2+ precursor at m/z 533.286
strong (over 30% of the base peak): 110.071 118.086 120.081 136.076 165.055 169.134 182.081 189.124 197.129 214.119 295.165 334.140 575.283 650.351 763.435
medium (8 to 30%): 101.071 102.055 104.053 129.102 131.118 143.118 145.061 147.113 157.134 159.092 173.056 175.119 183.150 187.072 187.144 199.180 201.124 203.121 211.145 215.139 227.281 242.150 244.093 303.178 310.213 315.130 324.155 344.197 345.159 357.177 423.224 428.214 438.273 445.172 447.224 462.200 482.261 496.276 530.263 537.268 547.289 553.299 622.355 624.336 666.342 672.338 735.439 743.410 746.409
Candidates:
1) LQDAFPVLY (secure)
Modified residues: none
Formula: C52H76N10O14
Cleavages seen: 7 of 8
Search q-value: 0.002
Neutral mass: 1064.557 Da
Cleavage: one end was not made by the enzyme
Residues whose order the peaks leave open: L1-Q2
Annotation:
mz,ion
182.081,y1
295.165,y2
242.150,b2
357.177,b3
428.214,b4
575.283,b5
672.338,b6
547.289,a5
310.213,int PVL
315.130,int QDA
334.140,int DAF
344.197,int FPV
462.200,int QDAF
101.071,Imm-Q
120.081,Imm-F
136.076,Imm-Y

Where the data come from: Proteolysis: trypsin. Method used for fragmentation: HCD.